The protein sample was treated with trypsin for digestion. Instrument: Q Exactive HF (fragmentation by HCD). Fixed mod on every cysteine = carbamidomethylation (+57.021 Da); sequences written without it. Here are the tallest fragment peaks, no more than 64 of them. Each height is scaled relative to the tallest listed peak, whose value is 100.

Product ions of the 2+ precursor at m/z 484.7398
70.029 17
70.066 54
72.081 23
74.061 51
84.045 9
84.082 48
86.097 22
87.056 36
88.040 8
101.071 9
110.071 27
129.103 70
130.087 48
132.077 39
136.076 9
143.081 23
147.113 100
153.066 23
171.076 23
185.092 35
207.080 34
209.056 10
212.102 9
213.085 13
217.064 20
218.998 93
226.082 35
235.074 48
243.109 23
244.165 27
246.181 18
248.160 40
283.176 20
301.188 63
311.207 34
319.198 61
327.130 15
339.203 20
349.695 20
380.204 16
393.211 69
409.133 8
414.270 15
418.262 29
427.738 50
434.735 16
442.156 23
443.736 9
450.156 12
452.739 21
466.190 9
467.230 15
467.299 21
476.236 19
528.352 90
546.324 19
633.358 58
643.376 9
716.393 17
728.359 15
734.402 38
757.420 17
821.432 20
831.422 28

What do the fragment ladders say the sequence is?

The neutral mass is 967.465 Da for the 2+ precursor at m/z 484.7398.

Reading the y ions from the C-terminus, with water plus a proton (19.018) as the start:
y1 147.113: +128.095 = K
y2 248.160: +101.047 = T
y3 319.198: +71.038 = A
y4 418.262: +99.064 = V
y5 546.324: +128.062 = Q
y6 633.358: +87.034 = S
y7 734.402: +101.044 = T
y8 821.432: +87.030 = S
Taking the last y ion from MH+ leaves 147.04 = M(+15.99)

M[Oxidation]STSQVATK is the matched peptide, and its calculated mass is 967.464 Da.

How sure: high, 99%
Matched peaks: 72.081 = V immonium | 74.061 = T immonium | 84.045 = Q-17 immonium | 84.082 = K-17 immonium | 101.071 = Q immonium | 129.103 = y1-18 | 130.087 = y1-17 | 147.113 = y1 | 171.076 = b2-64 | 207.080 = a2 | 217.064 = b2-18 | 235.074 = b2 | 248.160 = y2 | 301.188 = y3-18 | 319.198 = y3 | 418.262 = y4 | 452.739 = parent-64^2 | 546.324 = y5 | 633.358 = y6 | 716.393 = y7-18 | 734.402 = y7 | 821.432 = y8